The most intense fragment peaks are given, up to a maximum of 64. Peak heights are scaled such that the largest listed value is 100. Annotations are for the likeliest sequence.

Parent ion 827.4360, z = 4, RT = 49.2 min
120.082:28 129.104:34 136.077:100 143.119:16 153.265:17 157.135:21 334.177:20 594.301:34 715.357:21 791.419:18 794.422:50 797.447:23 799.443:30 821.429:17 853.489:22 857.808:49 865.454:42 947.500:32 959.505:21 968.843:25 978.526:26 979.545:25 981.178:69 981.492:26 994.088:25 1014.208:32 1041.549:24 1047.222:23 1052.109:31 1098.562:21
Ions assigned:
  136.077 immonium Y
  794.422 y7
  857.808 y25+++
  865.454 y8
  594.301 y5
  120.082 immonium F
  978.526 y9
  994.088 y19++
  334.177 b3
  143.119 a2
Proposed peptide: LGYAESDPSADVDGLDAARKLAILASLAFNSR
Match probability: 60%
Other candidates: something unlisted, probability 40%

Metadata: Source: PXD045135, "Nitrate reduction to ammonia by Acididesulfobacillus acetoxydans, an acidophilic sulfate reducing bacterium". organism=Acididesulfobacillus acetoxydans. Sample details: strain: DSM 29876; material: cells; medium: anoxic basal medium with glycerol and yeast extract; time: mid-exponential phase; treatment: nitrate as electron acceptor (20 mM nitrate). Proteolytic enzyme: trypsin. Peptides were fragmented with HCD and the spectra were recorded on Orbitrap Exploris 480.